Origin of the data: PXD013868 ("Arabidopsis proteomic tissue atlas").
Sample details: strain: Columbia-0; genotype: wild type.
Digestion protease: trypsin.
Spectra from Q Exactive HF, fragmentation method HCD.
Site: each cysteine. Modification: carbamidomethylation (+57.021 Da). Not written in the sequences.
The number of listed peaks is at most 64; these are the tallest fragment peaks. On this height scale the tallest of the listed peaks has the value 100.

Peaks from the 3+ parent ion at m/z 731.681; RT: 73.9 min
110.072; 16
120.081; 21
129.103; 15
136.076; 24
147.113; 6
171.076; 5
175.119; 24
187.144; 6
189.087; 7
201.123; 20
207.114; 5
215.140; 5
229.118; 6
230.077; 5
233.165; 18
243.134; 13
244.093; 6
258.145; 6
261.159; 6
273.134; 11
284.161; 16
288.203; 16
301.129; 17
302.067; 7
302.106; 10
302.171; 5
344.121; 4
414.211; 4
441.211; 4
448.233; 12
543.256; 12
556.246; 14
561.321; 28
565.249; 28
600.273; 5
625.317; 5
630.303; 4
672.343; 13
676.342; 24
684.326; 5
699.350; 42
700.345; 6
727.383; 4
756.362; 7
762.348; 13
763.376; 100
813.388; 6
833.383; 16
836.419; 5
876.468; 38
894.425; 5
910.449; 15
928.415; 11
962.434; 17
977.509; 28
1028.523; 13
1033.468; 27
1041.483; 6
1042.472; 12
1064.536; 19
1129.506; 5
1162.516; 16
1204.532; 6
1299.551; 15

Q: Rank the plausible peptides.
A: HYLEGVGGDNSSTISDLCLR
Conf.: 99%

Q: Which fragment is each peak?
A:
immonium H	110.07
immonium Y	136.08
y1	175.12
internal-TI-CO	187.14
internal-IS	201.12
internal-TI	215.14
internal-DL	229.12
internal-DN	230.08
internal-LE	243.13
a2	273.13
y2	288.20
b2	301.13
internal-GGDN	344.12
b3	414.21
y3	448.23
b4	543.26
b11-H2O++	556.25
y4	561.32
b11++	565.25
b5	600.27
y5	676.34
b6	699.35
b7	756.36
y6	763.38
b8	813.39
y7	876.47
b9	928.42
y8	977.51
b10	1042.47
y9	1064.54
b11	1129.51
b13-H2O	1299.55
Looks chimeric with: TSLEAEAYASYMK (2+), giving y1 147.11, b2 189.09, b3 302.17, y6 762.35, y7 833.38, y8 962.43, y9 1033.47